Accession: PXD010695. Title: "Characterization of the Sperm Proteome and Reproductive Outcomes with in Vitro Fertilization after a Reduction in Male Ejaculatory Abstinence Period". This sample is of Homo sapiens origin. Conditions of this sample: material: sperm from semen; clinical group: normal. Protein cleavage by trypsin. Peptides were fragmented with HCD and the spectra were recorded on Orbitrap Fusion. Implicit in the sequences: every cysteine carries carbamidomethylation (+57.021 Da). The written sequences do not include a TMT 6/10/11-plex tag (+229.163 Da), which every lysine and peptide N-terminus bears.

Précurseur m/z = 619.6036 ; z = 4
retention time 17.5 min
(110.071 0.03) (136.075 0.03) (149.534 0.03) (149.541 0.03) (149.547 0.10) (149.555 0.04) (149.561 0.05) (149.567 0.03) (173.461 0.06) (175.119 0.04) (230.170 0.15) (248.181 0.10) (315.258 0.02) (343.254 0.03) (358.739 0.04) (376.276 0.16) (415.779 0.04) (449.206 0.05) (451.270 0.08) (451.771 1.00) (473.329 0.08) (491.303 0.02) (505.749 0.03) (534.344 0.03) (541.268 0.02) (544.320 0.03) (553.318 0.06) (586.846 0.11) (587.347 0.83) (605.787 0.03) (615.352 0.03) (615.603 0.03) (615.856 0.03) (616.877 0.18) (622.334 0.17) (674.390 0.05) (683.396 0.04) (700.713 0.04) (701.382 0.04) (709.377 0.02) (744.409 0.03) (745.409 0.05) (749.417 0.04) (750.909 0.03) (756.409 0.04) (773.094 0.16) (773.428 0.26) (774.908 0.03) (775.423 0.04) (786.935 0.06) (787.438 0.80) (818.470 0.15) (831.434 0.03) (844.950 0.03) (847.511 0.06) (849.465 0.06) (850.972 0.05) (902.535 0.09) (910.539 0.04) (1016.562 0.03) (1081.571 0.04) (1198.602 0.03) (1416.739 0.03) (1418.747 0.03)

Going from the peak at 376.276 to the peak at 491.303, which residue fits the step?
The residue matching the gap of 115.027 is aspartate (D), residue mass 115.027.

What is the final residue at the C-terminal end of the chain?
It is lysine (K).

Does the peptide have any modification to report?
No, there is none to report.

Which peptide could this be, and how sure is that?
KEADPEDGKPVMDK (prob. 0.99)

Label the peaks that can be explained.
y(1) (376.28); y(2) (491.30); y(5) (818.47); y(7)++ (616.88); y(8)++ (674.39); y(10)++ (787.44); y(11)++ (844.95); b(2)++ (358.74); b(4) (902.54); b(4)++ (451.77); b(9)+++ (553.32); b(13)+++ (700.71); precursor-NH3++++ (615.35); int PEDGK (756.41); whole tag (230.17); precursor-NH3++++ iso1 (615.60); precursor-NH3++++ iso2 (615.86)

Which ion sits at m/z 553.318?
m/z: 553.318 | Ion: b(9)+++ | Description: the first 9 residues (KEADPEDGK), charge 3+